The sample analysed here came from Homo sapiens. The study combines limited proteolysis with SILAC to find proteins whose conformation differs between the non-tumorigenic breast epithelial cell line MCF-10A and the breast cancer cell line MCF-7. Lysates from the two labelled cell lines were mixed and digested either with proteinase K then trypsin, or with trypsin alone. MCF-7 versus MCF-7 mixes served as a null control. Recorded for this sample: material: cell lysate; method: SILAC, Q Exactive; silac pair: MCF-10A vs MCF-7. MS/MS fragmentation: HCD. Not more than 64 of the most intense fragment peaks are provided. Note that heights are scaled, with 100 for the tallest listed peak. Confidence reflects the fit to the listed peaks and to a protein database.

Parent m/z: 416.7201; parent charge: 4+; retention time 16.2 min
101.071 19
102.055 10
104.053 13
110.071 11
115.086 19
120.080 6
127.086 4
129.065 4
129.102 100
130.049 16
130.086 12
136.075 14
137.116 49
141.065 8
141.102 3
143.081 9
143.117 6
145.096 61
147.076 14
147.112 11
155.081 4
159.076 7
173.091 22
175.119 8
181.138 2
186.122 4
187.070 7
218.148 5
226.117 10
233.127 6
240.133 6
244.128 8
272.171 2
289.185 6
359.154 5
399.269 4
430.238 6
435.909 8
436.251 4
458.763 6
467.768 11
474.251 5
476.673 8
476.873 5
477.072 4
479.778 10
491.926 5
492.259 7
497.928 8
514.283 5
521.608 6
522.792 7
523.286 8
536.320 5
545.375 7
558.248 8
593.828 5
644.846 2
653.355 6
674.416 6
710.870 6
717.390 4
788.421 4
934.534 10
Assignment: TAADDKQPYEKKAAK
Estimated probability: 0.99
Modifications: none
Molecular formula: C72H118N20O25
Protein match: High mobility group protein B1 (HMGB1, P09429)
Location: 136-150
Precursor neutral mass: 1662.851 Da
Order not shown by the fragments: D5-Q7, P8-Y9
Identified fragments:
y1-H2O 129.102
y3^2 145.096
b2 173.091
imm. Q 101.071
imm. Y 136.075
y1-NH3 130.086
y8^2 467.768
y1 147.112
b3-H2O 226.117
y8 934.534
imm. E 102.055
y13^3 497.928
b3 244.128
y9-NH3^2 523.286
y11^3 435.909
y9-H2O^2 522.792
y5 545.375
y14^3 521.608
y6 674.416
y3 289.185
y11^2 653.355
y12^2 710.870
y8-H2O^2 458.763
y2 218.148
b4 359.154
y12^3 474.251
b2-H2O 155.081
y4-H2O 399.269
int. PYEKKA 717.390
y11-NH3^2 644.846